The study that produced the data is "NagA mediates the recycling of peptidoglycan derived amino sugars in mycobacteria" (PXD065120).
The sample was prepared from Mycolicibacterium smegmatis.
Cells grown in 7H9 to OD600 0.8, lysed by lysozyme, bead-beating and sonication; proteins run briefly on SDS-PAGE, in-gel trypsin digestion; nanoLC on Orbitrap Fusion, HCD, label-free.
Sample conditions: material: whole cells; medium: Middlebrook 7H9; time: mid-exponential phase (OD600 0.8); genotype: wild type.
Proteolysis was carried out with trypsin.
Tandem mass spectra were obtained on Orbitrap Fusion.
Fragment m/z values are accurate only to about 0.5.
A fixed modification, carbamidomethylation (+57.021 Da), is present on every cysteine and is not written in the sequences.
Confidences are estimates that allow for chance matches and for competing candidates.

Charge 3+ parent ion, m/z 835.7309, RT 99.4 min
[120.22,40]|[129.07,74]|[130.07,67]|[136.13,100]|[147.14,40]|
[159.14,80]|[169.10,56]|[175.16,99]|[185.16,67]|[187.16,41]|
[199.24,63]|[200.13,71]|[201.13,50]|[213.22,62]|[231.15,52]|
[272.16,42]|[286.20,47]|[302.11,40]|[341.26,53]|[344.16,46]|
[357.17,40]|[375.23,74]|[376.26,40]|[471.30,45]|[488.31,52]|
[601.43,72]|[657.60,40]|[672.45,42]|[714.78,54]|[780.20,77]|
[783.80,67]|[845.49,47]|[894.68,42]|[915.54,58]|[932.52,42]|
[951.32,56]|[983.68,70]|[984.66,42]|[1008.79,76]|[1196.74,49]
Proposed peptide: TELWAYQPDEELDNEALIAER (probable)
Modifications: none
Molecular formula: C110H165N27O40
Cleavages seen: 8 of 20
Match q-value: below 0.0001
Taxon: Mycolicibacterium smegmatis
Peak assignments:
[120.22,40] (?)|[129.07,74] (?)|[130.07,67] (?)|[136.13,100] (Y immonium)|[147.14,40] (?)|
[159.14,80] (W immonium)|[169.10,56] (?)|[175.16,99] (y1)|[185.16,67] (?)|[187.16,41] (?)|
[199.24,63] (?)|[200.13,71] (?)|[201.13,50] (?)|[213.22,62] (?)|[231.15,52] (b2)|
[272.16,42] (?)|[286.20,47] (?)|[302.11,40] (?)|[341.26,53] (?)|[344.16,46] (b3)|
[357.17,40] (?)|[375.23,74] (y3)|[376.26,40] (?)|[471.30,45] (?)|[488.31,52] (y4)|
[601.43,72] (y5)|[657.60,40] (?)|[672.45,42] (y6)|[714.78,54] (?)|[780.20,77] (?)|
[783.80,67] (?)|[845.49,47] (?)|[894.68,42] (?)|[915.54,58] (y8)|[932.52,42] (?)|
[951.32,56] (?)|[983.68,70] (?)|[984.66,42] (?)|[1008.79,76] (?)|[1196.74,49] (?)